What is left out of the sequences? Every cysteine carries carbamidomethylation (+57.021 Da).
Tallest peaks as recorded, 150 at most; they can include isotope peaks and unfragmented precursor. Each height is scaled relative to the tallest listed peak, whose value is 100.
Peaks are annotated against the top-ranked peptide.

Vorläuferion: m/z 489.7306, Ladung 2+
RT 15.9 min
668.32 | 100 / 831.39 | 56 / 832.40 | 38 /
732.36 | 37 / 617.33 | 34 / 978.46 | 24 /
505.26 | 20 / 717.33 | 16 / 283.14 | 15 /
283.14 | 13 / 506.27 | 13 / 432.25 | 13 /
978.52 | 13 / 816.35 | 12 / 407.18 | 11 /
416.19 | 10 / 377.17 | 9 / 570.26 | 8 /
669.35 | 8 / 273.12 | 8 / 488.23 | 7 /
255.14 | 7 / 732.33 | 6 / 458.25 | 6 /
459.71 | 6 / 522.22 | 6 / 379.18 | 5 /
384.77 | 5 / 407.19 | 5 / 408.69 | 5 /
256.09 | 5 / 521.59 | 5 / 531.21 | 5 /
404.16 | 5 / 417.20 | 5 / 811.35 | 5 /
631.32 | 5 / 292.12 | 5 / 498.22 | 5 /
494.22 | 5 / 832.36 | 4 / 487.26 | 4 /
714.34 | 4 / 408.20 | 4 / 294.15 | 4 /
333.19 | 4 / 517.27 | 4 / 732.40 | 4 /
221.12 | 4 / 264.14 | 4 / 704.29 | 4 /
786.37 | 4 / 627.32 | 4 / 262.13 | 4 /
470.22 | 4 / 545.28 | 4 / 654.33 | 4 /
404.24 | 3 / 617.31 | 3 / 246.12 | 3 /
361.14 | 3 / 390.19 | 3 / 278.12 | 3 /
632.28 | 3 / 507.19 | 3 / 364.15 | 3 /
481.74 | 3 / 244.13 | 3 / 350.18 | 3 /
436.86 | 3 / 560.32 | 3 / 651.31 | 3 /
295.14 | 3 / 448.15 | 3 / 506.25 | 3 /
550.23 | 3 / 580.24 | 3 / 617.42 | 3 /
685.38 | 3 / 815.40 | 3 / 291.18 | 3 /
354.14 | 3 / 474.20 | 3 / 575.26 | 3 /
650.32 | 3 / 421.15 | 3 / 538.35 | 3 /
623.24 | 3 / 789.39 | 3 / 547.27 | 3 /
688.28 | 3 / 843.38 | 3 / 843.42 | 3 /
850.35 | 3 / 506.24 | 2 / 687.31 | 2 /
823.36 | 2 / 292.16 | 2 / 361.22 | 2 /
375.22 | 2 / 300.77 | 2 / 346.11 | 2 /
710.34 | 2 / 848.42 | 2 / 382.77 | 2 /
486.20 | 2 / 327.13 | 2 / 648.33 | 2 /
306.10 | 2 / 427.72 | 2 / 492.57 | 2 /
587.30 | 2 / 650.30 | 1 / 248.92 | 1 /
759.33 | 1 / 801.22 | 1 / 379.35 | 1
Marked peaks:
377.17 → y(3) +DDK
505.26 → y(4) +K
668.32 → y(5) +Y
831.39 → y(6) +Y
416.19 → y(6)++
474.20 → b(3) +FYY
717.33 → b(5) +KD
832.36 → b(6) +D
244.13 → y(2)-H2O
487.26 → y(4)-H2O
650.32 → y(5)-H2O
407.19 → y(6)-H2O++
283.14 → a(2)
978.46 → prec
522.22 → int. YKDD
570.26 → int. YYKD
506.27 → y(4) M+1
832.40 → y(6) M+1
Leading candidate: FYYKDDK
Confidence in the match: 99%
Lower-ranked matches: none in contention
Modified residues: none
Calculated mass: 977.4494 Da
Error: -2.9 ppm
Matched intensity: 43%
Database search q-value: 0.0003
Protein match: Phosphoribosylaminoimidazole-succinocarboxamide synthase 1 (purC1, Q9A5F9)
Precursor neutral mass: 977.447 Da
Order not shown by the fragments: none

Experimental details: The biological source of the sample is Caulobacter vibrioides NA1000. Conditions of this sample: strain: NA1000; medium: PYE. Cleavage enzyme: trypsin. MS/MS acquired on timsTOF Pro.